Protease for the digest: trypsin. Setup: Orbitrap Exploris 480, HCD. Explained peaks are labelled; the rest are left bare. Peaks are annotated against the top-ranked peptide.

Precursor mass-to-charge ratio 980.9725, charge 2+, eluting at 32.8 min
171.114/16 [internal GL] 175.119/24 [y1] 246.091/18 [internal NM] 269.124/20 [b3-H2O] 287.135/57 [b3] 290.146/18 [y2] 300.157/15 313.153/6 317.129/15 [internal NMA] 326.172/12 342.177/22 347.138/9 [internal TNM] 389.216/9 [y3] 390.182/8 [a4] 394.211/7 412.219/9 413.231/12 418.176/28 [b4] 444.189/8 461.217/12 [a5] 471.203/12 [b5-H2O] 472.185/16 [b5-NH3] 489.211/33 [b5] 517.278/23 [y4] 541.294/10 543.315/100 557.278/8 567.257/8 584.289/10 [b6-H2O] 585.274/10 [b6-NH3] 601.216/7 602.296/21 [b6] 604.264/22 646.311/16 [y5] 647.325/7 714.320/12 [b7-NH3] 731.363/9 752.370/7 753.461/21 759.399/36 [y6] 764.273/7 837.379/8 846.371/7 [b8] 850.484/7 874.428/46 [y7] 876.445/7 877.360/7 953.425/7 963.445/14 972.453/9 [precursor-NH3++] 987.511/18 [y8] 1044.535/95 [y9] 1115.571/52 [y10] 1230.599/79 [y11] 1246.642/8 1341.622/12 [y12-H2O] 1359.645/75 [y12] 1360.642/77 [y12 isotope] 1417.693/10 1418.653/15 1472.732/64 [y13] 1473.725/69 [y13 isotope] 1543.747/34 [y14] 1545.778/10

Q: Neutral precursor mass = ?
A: 1959.930 Da, i.e. (m/z − 1.00728) × 2.

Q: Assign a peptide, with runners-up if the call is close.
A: ATNMALEDAGLDLEQVDR
Match confidence: 99%

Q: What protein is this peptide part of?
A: 3-oxoacyl-[acyl-carrier-protein] synthase 2 (SAMN02745219_01232, A0A1M6EKQ5, Desulfofundulus thermosubterraneus), residues 80 to 97.

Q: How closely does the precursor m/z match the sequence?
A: Since the calculated m/z is 980.9677, the error works out to +4.9 ppm.

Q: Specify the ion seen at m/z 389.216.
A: m/z 389.216 is labelled y3, which refers to the last 3 residues (VDR), charge 1+.

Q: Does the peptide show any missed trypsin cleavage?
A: None.